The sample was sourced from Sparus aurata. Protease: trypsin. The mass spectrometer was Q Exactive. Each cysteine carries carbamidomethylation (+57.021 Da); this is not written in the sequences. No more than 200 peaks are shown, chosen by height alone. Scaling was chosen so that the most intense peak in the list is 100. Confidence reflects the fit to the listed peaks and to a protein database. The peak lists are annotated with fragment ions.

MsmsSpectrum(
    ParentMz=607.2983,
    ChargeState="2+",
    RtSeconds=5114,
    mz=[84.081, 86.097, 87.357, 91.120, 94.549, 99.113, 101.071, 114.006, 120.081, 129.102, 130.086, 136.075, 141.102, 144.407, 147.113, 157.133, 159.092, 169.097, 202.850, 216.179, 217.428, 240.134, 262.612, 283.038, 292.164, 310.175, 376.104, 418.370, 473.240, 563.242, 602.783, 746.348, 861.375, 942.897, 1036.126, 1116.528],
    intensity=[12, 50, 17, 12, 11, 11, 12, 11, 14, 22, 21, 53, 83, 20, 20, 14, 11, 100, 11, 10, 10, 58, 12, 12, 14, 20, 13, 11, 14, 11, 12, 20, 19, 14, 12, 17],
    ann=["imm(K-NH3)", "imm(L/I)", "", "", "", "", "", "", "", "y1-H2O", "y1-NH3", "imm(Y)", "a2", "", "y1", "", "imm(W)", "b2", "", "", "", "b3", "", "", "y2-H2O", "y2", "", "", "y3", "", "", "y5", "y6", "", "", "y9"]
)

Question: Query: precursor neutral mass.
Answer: That works out to 1212.582 Da: (m/z − 1.00728) × 2.

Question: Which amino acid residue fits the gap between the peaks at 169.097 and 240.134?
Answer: The observed gap, 71.037, agrees with the residue mass of alanine (A), 71.037.

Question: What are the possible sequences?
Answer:
1. PAAIDWSYYK | near certain, 99%

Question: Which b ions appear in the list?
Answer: b2 and b3.

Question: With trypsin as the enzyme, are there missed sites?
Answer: Count: 0.

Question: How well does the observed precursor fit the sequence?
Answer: Against the calculated m/z of 607.2980, the error is +0.4 ppm.